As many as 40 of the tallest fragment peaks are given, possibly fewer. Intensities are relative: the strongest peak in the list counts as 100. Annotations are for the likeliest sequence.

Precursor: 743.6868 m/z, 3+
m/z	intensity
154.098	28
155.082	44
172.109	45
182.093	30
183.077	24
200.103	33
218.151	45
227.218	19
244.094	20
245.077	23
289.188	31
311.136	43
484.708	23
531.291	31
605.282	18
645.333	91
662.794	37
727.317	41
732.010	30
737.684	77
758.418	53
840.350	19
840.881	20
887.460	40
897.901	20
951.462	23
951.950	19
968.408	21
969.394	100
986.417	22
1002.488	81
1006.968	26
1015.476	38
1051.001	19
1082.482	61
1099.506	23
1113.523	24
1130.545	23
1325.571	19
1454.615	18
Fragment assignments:
218.151  y2 +AK
289.188  y3 +A
531.291  y5 +NQ
645.333  y6 +N
758.418  y7 +I
887.460  y8 +E
1002.488  y9 +D
1130.545  y10 +Q
1015.476  y17 2+
1051.001  y18 2+ +A
200.103  b2 +QA
986.417  b8
1099.506  b9 +L
1113.523  y10-NH3
1006.968  y17-NH3 2+
182.093  b2-H2O
183.077  b2-NH3
311.136  b3-NH3
840.350  b7-NH3
968.408  b8-H2O
969.394  b8-NH3
484.708  b8-H2O 2+
1082.482  b9-NH3
605.282  b10-H2O 2+
1325.571  b11-NH3
662.794  b11-H2O 2+
1454.615  b12-NH3
727.317  b12-H2O 2+
840.881  b14-H2O 2+
897.901  b15-H2O 2+
172.109  a2
737.684  parent-H2O 3+
244.094  int QD
245.077  int DE
Possible sequences: {"QAQQ[+0.9840]ERDELQDEINNQAAK": "75%", "QAQ[+0.9840]QERDELQDEINNQAAK": "20%"}
Positional isomers that this scan does not fully resolve.
Taxon: Danio rerio
Precursor neutral mass: 2228.039 Da

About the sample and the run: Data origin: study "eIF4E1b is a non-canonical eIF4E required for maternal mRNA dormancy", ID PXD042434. Material from Danio rerio was analysed. Proteins were cut into peptides with trypsin. Peptides were fragmented with HCD.